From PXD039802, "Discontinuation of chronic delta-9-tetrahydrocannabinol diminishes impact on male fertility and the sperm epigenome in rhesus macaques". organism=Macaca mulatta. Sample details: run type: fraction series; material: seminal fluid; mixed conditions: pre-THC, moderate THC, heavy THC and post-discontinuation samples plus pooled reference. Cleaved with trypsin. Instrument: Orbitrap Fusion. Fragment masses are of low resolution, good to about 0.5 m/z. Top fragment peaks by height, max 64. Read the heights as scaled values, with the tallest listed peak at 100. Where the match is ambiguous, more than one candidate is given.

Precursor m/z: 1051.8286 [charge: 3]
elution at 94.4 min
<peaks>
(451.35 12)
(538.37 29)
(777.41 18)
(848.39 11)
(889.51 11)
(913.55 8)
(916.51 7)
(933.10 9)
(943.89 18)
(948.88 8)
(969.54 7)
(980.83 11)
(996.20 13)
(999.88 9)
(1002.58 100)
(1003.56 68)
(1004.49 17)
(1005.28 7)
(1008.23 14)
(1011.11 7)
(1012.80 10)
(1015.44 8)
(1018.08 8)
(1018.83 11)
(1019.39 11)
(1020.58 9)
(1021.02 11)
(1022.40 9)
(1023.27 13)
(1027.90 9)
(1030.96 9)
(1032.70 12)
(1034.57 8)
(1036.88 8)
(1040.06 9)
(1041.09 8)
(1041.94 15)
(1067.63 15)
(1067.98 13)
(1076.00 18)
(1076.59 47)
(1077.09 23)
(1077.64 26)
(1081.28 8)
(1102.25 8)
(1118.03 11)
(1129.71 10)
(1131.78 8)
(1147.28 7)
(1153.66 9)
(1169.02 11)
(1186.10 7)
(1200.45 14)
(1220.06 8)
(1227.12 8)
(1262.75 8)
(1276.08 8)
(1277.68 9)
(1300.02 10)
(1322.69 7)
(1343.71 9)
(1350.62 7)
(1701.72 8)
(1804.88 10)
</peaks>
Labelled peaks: 451.35 (y1) | 538.37 (y2) | 777.41 (b10++) | 889.51 (b5) | 916.51 (y5) | 1002.58 (b6) | 1003.56 (b6 iso1) | 1027.90 (y14++) | 1076.00 (y15++) | 1262.75 (b8)
Best hit: [+304.2071]-EDGPWIPYQYYSGSC[+57.0215]ENTYSK[+304.2071] at M+1
How sure: doubtful
Other contenders: [+304.2071]-EDGPWIPYQYYSGSC[+57.0215]EN[+0.9840]TYSK[+304.2071], doubtful; [+304.2071]-EDGPWIPYQ[+0.9840]YYSGSC[+57.0215]ENTYSK[+304.2071], doubtful